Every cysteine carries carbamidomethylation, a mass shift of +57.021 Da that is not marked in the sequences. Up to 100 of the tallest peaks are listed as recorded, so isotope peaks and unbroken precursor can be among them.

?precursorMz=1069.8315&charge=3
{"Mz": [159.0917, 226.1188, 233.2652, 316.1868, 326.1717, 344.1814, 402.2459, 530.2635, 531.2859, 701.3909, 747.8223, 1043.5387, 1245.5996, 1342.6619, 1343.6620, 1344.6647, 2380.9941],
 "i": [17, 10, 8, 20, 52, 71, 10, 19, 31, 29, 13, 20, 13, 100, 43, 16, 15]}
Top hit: [+42.0106]-TSLWPQACLFGNDADFPSDINDAVENIR
Estimated confidence: high, 90%
Precursor mass error: +3.5 ppm
Peak labels:
imm(W) 159.0917
internal PQ 226.1188
a(3) 316.1868
b(3)-H2O 326.1717
b(3) 344.1814
y(3) 402.2459
b(4) 530.2635
y(4) 531.2859
y(6) 701.3909
y(9) 1043.5387
y(11) 1245.5996
y(12) 1342.6619
y(12) iso1 1343.6620
y(12) iso2 1344.6647

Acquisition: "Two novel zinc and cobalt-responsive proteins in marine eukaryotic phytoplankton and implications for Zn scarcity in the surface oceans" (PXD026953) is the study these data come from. Sample conditions: organism: Thalassiosira pseudonana; strain: CCMP1335; material: whole cells; treatment: cobalt added (no zinc); time: log phase; medium: EDTA-buffered trace metal seawater medium. Peptides were generated by digestion with trypsin. The instrument was Q Exactive.